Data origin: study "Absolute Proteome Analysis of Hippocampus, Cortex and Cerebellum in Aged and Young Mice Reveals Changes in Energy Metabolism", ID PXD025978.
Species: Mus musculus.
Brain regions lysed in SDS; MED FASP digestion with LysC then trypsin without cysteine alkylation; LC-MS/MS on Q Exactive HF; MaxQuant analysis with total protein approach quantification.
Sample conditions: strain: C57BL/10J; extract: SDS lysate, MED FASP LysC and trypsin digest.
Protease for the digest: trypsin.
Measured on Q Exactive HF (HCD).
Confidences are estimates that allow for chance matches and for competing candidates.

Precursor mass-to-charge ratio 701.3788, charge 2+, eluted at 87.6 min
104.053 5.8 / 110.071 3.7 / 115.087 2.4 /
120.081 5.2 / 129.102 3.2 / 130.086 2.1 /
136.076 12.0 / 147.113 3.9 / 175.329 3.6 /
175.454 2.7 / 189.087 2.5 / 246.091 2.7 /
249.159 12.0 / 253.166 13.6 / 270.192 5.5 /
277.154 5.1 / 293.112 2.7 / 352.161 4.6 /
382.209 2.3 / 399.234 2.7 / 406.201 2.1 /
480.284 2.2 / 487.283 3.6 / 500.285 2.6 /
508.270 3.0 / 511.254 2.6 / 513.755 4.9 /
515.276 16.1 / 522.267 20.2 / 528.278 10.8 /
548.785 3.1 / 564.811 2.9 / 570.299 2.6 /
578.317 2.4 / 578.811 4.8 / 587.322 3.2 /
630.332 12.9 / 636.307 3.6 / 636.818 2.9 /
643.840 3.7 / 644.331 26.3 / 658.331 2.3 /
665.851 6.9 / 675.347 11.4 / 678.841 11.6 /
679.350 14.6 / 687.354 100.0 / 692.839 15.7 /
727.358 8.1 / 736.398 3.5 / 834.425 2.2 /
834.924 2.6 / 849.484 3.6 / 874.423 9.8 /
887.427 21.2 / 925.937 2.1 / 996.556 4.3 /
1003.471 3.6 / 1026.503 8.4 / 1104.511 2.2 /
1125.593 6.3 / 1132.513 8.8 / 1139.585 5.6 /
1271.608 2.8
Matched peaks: y(1) (147.113), y(4) (480.284), y(6) (736.398), y(7) (849.484), y(8) (996.556), y(9) (1125.593), b(2) (277.154), b(3) (406.201), y(1)-18 (129.102), y(1)-17 (130.086), a(2) (249.159), imm F (120.081), imm Y (136.076)
Peptide call: IYEFIQQSFVK - 90%
Modified residues: none; Calculated monoisotopic mass: 1400.7340 Da; Precursor mass error: +6.4 ppm; Matched intensity: 13%; Bonds covered: 6 of 10; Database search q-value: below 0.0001; Protein's organism: Mus musculus; Precursor neutral mass: 1400.743 Da; Order not fixed by the main ion series: I1-Y2, S8-V10